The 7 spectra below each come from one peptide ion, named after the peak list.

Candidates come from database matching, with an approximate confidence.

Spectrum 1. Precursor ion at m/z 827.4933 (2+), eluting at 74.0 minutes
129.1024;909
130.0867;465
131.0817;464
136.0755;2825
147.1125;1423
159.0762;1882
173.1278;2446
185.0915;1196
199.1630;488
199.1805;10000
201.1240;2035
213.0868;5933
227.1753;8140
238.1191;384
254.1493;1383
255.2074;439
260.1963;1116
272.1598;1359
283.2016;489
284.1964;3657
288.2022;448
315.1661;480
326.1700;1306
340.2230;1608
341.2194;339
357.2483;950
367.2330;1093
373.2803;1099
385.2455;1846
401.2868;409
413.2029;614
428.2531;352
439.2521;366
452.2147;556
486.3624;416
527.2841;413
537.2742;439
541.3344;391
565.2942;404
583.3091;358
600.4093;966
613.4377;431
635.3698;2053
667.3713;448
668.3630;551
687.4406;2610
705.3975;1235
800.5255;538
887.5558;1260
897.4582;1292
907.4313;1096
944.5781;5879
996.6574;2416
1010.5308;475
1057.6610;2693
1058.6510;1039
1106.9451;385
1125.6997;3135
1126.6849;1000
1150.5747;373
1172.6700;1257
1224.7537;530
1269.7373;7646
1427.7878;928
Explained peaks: y1-H2O 129.1024 | y1-NH3 130.0867 | internal-GT-CO 131.0817 | y1 147.1125 | internal-GT 159.0762 | internal-SI-CO 173.1278 | internal-PD-CO 185.0915 | a2 199.1805 | internal-SI 201.1240 | internal-PD 213.0868 | b2 227.1753 | internal-LGT-H2O 254.1493 | y2 260.1963 | internal-LGT 272.1598 | b3 284.1964 | internal-ISN 315.1661 | internal-PDI 326.1700 | internal-NLL 341.2194 | a4 357.2483 | b4-H2O 367.2330 | y3 373.2803 | b4 385.2455 | internal-ISNL 428.2531 | y4 486.3624 | internal-PDIGSI 583.3091 | y5 600.4093 | y12^2 635.3698 | y6 687.4406 | y14-H2O^2 705.3975 | y7 800.5255 | y8 887.5558 | y9 944.5781 | y10 1057.6610 | y11 1172.6700 | y12 1269.7373
Likeliest peptide: LLGTPDIGSISNLLIK [firm]
Backbone bonds with an ion: 14 of 15

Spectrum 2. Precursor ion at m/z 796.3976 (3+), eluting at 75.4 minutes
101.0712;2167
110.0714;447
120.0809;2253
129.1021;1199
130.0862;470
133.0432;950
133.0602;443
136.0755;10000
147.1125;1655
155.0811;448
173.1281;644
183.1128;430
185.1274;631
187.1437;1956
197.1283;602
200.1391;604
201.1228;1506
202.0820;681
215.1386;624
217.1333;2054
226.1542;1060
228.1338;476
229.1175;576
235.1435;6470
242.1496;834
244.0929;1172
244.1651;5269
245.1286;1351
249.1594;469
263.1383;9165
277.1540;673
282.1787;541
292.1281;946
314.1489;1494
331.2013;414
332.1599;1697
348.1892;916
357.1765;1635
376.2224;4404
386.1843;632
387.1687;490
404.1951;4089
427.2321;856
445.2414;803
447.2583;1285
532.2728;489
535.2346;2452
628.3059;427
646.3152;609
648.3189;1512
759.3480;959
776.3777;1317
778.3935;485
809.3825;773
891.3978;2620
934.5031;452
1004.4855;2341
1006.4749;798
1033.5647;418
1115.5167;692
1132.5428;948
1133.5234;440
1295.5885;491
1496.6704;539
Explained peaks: imm(Q) 101.0712 | imm(F) 120.0809 | y1-H2O 129.1021 | y1-NH3 130.0862 | imm(C(cam)) 133.0432 | imm(Y) 136.0755 | y1 147.1125 | internal-SL-CO 173.1281 | internal-SL-H2O 183.1128 | internal-LA 185.1274 | internal-SL 201.1228 | internal-SN 202.0820 | y2-H2O 226.1542 | internal-LD 229.1175 | a2 235.1435 | internal-QL 242.1496 | internal-DQ 244.0929 | y2 244.1651 | b2-H2O 245.1286 | internal-YL-CO 249.1594 | b2 263.1383 | internal-YL 277.1540 | internal-LAP 282.1787 | internal-YQ 292.1281 | internal-PFS-H2O 314.1489 | internal-PFS 332.1599 | internal-YLA 348.1892 | internal-QLD 357.1765 | b3 376.2224 | y3-H2O 386.1843 | y3-NH3 387.1687 | y3 404.1951 | internal-YLAP 445.2414 | b4 447.2583 | internal-PFSLS 532.2728 | y4 535.2346 | internal-PFSLSN 646.3152 | y5 648.3189 | y6-NH3 759.3480 | y6 776.3777 | y7 891.3978 | y8 1004.4855 | y17^2 1006.4749 | y9-NH3 1115.5167 | y9 1132.5428 | y12 1496.6704
Likeliest peptide: VYLAPFSLSNYQLDQLMC(+57.02)PK [firm]
Backbone bonds with an ion: 13 of 19

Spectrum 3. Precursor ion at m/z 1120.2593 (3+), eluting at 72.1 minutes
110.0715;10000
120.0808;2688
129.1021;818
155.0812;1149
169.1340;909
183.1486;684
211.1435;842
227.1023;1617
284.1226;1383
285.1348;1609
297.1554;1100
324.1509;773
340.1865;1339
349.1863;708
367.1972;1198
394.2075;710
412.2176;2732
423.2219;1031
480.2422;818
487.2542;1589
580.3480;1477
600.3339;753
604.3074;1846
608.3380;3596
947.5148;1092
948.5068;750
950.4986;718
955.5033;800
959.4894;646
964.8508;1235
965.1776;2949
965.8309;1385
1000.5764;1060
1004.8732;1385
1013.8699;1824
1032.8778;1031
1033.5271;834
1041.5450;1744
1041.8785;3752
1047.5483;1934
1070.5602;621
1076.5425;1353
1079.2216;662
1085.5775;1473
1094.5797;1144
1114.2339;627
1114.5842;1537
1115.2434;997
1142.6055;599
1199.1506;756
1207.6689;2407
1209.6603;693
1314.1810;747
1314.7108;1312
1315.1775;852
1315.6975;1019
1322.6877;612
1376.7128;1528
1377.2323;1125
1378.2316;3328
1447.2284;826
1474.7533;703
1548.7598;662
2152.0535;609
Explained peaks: imm(H) 110.0715 | imm(F) 120.0808 | internal-GPE 284.1226 | internal-PAQ 297.1554 | internal-PLE 340.1865 | b4-H2O 394.2075 | b4 412.2176 | internal-PEPV 423.2219 | internal-PLEF 487.2542 | internal-PLEFI 600.3339 | y5 604.3074 | b6 608.3380 | b9 947.5148 | b19^2 1000.5764 | y20^2 1076.5425 | b10 1094.5797 | precursor-NH3^3 1114.5842 | b11 1207.6689 | b26^2 1378.2316
Likeliest peptide: KGPEPVPLEFIPAQGLLGRPGELC(+57.02)AQHFTLS [good]
Backbone bonds with an ion: 7 of 30

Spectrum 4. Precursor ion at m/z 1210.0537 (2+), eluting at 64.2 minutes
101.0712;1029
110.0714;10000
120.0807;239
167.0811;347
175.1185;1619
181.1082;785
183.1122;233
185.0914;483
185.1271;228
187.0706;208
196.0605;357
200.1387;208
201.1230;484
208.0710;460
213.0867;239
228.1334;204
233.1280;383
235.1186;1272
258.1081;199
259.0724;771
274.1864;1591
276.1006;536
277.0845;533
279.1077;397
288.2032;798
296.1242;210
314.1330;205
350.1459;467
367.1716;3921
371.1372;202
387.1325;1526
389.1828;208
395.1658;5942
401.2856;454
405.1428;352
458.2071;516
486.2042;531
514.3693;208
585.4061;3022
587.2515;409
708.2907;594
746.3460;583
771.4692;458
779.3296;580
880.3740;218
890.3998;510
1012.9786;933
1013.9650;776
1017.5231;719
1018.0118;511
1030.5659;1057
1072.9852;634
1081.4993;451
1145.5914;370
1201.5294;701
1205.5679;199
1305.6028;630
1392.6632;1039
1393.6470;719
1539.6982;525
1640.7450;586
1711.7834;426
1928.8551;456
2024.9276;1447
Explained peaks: imm(H) 110.0714 | imm(F) 120.0807 | internal-PS-H2O 167.0811 | y1 175.1185 | internal-PS 185.0914 | internal-AL 185.1271 | b2 187.0706 | internal-HP 235.1186 | b3 258.1081 | y2 288.2032 | internal-PSE-H2O 296.1242 | internal-PSE 314.1330 | a4 367.1716 | b4 395.1658 | y3 401.2856 | y4 514.3693 | y5 585.4061 | b7 708.2907 | y7 771.4692 | b8 779.3296 | b9 880.3740 | y18^2 1012.9786 | y9 1030.5659 | y19-NH3^2 1072.9852 | y19^2 1081.4993 | y10 1145.5914 | precursor-NH3^2 1201.5294 | y12 1392.6632 | y18 2024.9276
Likeliest peptide: DAAHPSEATFSC(+57.02)DC(+57.02)VADALILR [firm]
Backbone bonds with an ion: 15 of 21

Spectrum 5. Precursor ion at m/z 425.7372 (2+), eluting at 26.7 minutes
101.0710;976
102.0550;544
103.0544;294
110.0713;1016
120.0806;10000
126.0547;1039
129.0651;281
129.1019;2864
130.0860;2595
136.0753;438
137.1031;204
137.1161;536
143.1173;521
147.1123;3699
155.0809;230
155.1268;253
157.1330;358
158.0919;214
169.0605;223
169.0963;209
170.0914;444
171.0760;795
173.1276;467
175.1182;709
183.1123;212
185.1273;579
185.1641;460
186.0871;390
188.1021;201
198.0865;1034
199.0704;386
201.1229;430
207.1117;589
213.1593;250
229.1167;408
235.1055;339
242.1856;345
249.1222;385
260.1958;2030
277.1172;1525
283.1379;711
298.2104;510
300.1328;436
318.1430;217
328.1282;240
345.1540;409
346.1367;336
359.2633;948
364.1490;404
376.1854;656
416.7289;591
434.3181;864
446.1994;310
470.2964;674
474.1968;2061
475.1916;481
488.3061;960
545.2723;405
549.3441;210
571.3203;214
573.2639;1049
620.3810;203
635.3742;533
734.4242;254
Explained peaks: a1 101.0710 | imm(E) 102.0550 | imm(F) 120.0806 | y1-H2O 129.1019 | y1-NH3 130.0860 | y1 147.1123 | internal-VL-CO 185.1641 | a2 188.1021 | b2-H2O 198.0865 | b2-NH3 199.0704 | internal-EV-CO 201.1229 | internal-SF-CO 207.1117 | internal-VL 213.1593 | internal-EV 229.1167 | internal-SF 235.1055 | y2-H2O 242.1856 | internal-FE-CO 249.1222 | y2 260.1958 | internal-FE 277.1172 | b3-H2O 345.1540 | b3-NH3 346.1367 | y3 359.2633 | internal-SFE 364.1490 | internal-FEV 376.1854 | precursor-H2O^2 416.7289 | y4-H2O 470.2964 | b4-H2O 474.1968 | y4 488.3061 | b5-H2O 573.2639 | y5 635.3742
Likeliest peptide: QSFEVLK [firm]
Backbone bonds with an ion: 5 of 6

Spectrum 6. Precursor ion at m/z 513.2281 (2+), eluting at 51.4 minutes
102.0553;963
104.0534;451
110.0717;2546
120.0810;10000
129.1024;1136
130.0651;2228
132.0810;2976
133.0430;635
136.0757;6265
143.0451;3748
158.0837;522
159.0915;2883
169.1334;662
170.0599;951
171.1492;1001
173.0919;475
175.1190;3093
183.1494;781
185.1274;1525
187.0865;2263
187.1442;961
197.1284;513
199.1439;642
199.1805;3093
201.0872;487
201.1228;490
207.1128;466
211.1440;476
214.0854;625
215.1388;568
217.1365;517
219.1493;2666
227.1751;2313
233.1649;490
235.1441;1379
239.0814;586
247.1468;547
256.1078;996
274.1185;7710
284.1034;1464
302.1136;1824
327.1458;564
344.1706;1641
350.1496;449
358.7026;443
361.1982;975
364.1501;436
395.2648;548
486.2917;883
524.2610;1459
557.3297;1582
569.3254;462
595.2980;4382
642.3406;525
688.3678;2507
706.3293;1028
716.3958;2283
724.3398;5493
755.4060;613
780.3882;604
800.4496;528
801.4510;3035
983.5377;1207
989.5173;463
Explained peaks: imm(E) 102.0553 | imm(Y) 136.0757 | imm(W) 159.0915 | y1 175.1190 | a2 274.1185 | b2-H2O 284.1034 | b2 302.1136 | y2-NH3 344.1706 | y2 361.1982 | internal-EAY 364.1501 | y3 524.2610 | y4 595.2980 | y5-H2O 706.3293 | y5 724.3398
Likeliest peptide: DWEAYWR [firm]
Backbone bonds with an ion: 5 of 6

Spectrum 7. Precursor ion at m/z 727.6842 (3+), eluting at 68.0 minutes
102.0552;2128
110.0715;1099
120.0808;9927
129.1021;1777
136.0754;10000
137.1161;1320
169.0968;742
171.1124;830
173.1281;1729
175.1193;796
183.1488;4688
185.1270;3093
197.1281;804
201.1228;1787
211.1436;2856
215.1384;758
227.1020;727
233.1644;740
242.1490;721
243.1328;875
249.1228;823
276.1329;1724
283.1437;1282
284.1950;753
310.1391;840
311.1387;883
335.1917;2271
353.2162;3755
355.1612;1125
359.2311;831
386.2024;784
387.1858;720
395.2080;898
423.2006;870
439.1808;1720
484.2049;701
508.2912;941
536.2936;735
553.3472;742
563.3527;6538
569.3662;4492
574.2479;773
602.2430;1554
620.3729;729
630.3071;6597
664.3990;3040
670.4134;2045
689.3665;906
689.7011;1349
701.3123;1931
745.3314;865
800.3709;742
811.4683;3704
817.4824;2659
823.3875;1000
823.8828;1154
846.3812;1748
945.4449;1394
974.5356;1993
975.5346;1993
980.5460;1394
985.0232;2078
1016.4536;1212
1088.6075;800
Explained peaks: imm(E) 102.0552 | imm(F) 120.0808 | y1-H2O 129.1021 | imm(Y) 136.0754 | b3 276.1329 | internal-PPD 310.1391 | internal-PEQ 355.1612 | y3-H2O 386.2024 | y3-NH3 387.1858 | a4 395.2080 | b4 423.2006 | internal-PPDE 439.1808 | internal-PEQE 484.2049 | internal-PPDEY 602.2430 | y5 630.3071 | internal-PPDEYV 701.3123 | y6 745.3314 | y14^2 823.3875 | y14^2+i 823.8828 | y7 846.3812 | y8 945.4449
Likeliest peptide: AGFFLPPDEYVVTDPEQEK [good]
Backbone bonds with an ion: 7 of 18

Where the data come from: In terms of species, the sample is from Homo sapiens. SILAC-labelled 293T nuclear extract; pull-down with biotinylated H2A or H2AK119ub1 mononucleosomes on streptavidin beads; light and heavy eluates combined, in-gel digested; nano-LC-MS/MS on Easy nLC 1000 with Q Exactive. Sample details: strain: HEK293T; material: nuclear extract pull-down; extract: mononucleosome pull-down, in-gel digest; bait: H2AK119ub1 mononucleosome and unmodified H2A mononucleosome mixed. Peptides were generated by digestion with trypsin. Mass spectrometer: Q Exactive. Fragmentation method: HCD.